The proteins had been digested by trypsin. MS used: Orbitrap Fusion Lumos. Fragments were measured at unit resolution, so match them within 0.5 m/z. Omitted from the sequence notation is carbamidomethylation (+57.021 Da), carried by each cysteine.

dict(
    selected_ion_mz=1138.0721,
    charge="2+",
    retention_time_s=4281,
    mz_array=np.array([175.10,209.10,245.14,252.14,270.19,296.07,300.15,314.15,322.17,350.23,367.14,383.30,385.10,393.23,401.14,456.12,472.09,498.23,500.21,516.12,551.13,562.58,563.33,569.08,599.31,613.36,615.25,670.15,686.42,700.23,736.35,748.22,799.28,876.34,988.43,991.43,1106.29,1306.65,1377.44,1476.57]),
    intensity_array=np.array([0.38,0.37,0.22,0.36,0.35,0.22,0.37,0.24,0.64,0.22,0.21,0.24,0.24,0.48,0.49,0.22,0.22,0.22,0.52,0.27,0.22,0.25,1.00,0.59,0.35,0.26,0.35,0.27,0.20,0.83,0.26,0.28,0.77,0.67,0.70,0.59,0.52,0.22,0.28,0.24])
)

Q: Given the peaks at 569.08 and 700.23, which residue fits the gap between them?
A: Subtraction gives 131.15, which matches the residue mass of methionine (M) (131.04).

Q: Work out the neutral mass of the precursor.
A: A neutral mass of 2274.130 Da follows from (m/z − 1.00728) × 2.

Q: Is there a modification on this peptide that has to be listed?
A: No, none.

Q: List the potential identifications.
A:
1. LADPTAMVVATVDDKGQPYQR (prob. 99%)

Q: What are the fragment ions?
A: {"y1": 175.10, "b3": 300.15, "b5": 498.23, "b6-H2O": 551.13, "y4": 563.33, "b6": 569.08, "b7": 700.23, "y6": 748.22, "b8": 799.28, "y7": 876.34, "y18 2+": 988.43, "y8": 991.43, "y9": 1106.29, "y11": 1306.65, "y12": 1377.44, "y13": 1476.57}